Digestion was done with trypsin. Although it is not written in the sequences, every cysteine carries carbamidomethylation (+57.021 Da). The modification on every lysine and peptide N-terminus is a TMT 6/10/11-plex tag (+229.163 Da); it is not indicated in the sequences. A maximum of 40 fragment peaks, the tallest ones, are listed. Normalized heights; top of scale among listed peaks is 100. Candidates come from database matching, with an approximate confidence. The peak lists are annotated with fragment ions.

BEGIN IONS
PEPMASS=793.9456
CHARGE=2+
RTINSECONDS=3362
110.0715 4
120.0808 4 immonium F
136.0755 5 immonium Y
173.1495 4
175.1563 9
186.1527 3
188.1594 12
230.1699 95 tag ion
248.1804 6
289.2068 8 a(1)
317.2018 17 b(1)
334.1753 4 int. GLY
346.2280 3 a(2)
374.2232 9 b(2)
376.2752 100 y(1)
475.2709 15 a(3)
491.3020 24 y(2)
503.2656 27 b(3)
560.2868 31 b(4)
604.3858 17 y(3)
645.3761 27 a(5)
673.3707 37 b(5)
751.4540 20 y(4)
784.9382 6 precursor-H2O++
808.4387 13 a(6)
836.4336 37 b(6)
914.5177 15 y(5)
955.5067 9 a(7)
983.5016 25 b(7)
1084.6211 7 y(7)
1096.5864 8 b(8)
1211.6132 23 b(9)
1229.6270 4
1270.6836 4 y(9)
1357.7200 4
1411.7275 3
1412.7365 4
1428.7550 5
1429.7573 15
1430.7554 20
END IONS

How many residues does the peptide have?
10 residues in total.

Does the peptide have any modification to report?
No, none.

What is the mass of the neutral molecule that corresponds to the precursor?
The neutral mass is 1585.877 Da, from (m/z − 1.00728) × 2.

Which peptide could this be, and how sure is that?
1) SGEGLYFIDK, probability 99%

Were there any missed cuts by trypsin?
Missed cleavages: none.

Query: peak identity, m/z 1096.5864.
m/z 1096.5864 is labelled b(8), which refers to the first 8 residues (SGEGLYFI), charge 1+.

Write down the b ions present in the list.
b1, b2, b3, b4, b5, b6, b7, b8 and b9.

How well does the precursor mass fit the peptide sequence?
Error +0.6 ppm vs. calculated m/z 793.9452.